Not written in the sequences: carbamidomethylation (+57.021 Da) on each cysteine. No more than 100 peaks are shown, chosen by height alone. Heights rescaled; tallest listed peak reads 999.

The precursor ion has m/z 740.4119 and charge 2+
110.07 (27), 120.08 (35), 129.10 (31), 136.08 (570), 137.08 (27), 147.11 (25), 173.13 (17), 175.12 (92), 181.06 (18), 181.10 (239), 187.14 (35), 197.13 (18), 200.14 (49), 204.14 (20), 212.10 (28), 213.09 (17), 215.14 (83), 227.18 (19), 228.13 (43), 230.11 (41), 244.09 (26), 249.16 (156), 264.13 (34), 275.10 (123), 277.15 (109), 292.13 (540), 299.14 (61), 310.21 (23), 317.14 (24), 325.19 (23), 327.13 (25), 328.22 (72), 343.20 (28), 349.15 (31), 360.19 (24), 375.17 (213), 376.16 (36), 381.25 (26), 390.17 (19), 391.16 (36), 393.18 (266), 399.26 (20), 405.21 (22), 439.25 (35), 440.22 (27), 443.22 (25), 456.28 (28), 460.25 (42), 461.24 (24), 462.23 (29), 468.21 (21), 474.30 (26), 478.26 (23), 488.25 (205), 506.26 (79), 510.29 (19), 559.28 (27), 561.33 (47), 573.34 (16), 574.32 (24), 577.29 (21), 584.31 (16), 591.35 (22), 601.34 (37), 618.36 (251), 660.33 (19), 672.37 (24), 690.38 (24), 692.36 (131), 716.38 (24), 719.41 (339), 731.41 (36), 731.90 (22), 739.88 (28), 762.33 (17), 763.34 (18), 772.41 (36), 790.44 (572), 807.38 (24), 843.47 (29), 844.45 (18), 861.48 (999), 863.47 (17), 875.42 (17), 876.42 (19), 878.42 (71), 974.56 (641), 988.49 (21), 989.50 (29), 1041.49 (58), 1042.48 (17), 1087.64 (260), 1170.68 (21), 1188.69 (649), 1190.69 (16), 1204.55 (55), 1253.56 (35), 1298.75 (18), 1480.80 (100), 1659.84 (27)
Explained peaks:
175.12: y1
474.30: y4
561.33: y5
618.36: y6
719.41: y7
790.44: y8
861.48: y9
974.56: y10
1087.64: y11
1188.69: y12
292.13: b2
393.18: b3
506.26: b4
690.38: b6
843.47: y9-H2O
1170.68: y12-H2O
1298.75: y13-H2O
275.10: b2-NH3
375.17: b3-H2O
488.25: b4-H2O
601.34: b5-H2O
672.37: b6-H2O
844.45: b8-H2O
264.13: a2
478.26: a4
731.41: precursor-H2O++
731.90: precursor-NH3++
187.14: TL-CO internal
197.13: TL-H2O internal
212.10: QT-H2O internal
215.14: TL internal
227.18: LL internal
230.11: QT internal
310.21: TLL-H2O internal
317.14: ATGS internal
325.19: QTL-H2O internal
328.22: TLL internal
343.20: QTL internal
399.26: TLLA internal
456.28: QTLL internal
136.08: imm Y
137.08: imm Y isotope
Hits:
- YQTLLAATGSSVIR [0.99]
Modified residues: none
Formula: C65H110N18O21
Monoisotopic mass: 1478.8093 Da
Share of listed intensity explained: 75%
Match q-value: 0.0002
Stretches of unproven order: Y1-Q2, S11-I13

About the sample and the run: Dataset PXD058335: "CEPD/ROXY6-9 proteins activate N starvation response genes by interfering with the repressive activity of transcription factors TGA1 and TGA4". Sample source (organism): Arabidopsis thaliana. Experimental condition: strain: Col-0; material: root; treatment: biotin 150 µM, 1 h; extract: streptavidin pull-down of biotinylated proteins. Digestion protease: trypsin. Data acquired on Q Exactive HF. The software merged each recognised isotope cluster into one peak at charge 1.